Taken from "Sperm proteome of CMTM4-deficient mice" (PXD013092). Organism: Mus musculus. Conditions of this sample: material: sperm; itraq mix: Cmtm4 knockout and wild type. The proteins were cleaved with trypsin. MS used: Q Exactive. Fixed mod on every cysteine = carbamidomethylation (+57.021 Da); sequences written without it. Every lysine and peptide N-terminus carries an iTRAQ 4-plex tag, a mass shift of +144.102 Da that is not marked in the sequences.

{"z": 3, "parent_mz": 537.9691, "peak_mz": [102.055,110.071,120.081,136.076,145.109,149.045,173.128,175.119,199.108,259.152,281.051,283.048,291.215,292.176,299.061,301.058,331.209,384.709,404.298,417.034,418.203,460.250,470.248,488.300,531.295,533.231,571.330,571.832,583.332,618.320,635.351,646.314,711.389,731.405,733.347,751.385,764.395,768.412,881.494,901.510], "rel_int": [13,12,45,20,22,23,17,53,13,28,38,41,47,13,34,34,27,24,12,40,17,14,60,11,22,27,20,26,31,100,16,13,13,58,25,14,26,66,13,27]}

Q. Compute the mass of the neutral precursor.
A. 1610.885 Da, which is the difference m/z − 1.00728 multiplied by 3.

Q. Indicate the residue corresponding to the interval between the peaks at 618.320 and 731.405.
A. Measured gap 113.085 versus residue mass 113.084: a match to leucine or isoleucine (L/I).

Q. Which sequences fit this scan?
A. NPNLQGLLSAEGVR
Conf.: 99%

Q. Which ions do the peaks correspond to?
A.
  102.055 immonium E
  145.109 whole tag
  175.119 y1
  259.152 b1
  331.209 y3
  460.250 y4
  470.248 b3
  571.832 y11²⁺
  583.332 b4
  618.320 y6
  711.389 b5
  731.405 y7
  751.385 b6-NH3
  768.412 b6
  881.494 b7
  901.510 y9

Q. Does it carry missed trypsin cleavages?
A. There are none.